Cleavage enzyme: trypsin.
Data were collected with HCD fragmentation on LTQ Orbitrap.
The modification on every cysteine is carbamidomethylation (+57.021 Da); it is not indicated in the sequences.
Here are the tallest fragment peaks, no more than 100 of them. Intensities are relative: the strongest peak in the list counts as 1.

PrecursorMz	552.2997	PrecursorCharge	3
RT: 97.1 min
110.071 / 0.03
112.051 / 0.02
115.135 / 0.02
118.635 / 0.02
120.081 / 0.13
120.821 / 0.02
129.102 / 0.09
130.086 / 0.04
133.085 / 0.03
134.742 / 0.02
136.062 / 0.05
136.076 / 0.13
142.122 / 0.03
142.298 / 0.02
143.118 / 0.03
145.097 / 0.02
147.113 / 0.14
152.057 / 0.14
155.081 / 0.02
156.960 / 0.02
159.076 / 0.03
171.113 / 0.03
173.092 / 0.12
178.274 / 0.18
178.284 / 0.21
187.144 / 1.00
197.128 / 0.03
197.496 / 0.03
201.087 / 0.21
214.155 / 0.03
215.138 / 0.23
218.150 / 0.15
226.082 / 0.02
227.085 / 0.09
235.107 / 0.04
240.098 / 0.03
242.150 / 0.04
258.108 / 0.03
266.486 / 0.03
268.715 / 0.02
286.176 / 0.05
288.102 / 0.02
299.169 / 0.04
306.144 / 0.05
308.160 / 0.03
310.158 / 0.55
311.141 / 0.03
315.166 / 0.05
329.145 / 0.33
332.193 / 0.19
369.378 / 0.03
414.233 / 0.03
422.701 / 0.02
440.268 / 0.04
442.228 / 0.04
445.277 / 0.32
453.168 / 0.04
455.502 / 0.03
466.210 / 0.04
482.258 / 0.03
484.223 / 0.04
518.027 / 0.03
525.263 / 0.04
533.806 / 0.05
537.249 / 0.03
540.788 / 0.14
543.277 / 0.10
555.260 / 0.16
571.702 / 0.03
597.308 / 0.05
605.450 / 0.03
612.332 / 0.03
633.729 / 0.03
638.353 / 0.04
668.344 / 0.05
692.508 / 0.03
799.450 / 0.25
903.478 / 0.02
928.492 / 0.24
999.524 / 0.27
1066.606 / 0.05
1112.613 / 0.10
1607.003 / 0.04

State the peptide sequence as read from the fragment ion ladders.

The 3+ precursor at m/z 552.2997 corresponds to a neutral mass of 1653.877 Da.

y-ion ladder, read starting at the C-terminus, from H2O plus a proton (19.018):
y1 147.113: +128.095 = K
y2 218.150: +71.037 = A
y3 332.193: +114.043 = N
y4 445.277: +113.084 = L/I
y5 799.450: +354.173 = K(+226.08)
y6 928.492: +129.042 = E
y7 999.524: +71.032 = A
y8 1112.613: +113.089 = L/I
MH+ - last y ion: 542.27 = an unread stretch

b ions read from the N-terminal end; the starting point is a proton (1.007):
b2 215.138: +214.131 = possibly L/I + T
b3 286.176: +71.038 = A
b5 543.277: +257.101 = possibly A + W, or C(+57.02) + P, or E + Q

Together the steps give [214.131]A[257.101]LAEK[Biotin]LNAK, with each open stretch written as its mass. Read L as L or I.

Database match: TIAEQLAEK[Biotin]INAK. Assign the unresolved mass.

214.131: TI, 214.132 by calculation
257.101: EQ, 257.101 by calculation
The peptide's calculated mass is 1653.876 Da.

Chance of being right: 90%
Marked peaks:
  187.144 a2
  329.145 int AEQ
  445.277 y4
  999.524 y7
  799.450 y5
  928.492 y6
  215.138 b2
  201.087 int AE
  332.193 y3
  555.260 int AEK[Biotin]
  218.150 y2
  147.113 y1
  173.092 int AE-CO
  543.277 b5
  1112.613 y8
  129.102 y1-H2O
  597.308 int EK[Biotin]I
  286.176 b3
  668.344 int LAEK[Biotin]
  315.166 y3-NH3
  442.228 int IAEQ
  484.223 int EK[Biotin]
  466.210 int EK[Biotin]-H2O
  525.263 b5-H2O
  638.353 b6-H2O
  130.086 y1-NH3
  242.150 int QL
  299.169 int INA
  197.128 b2-H2O
  258.108 int EQ
  214.155 int QL-CO
  537.249 int AEK[Biotin]-H2O
  612.332 y9-NH3++
  240.098 int EQ-H2O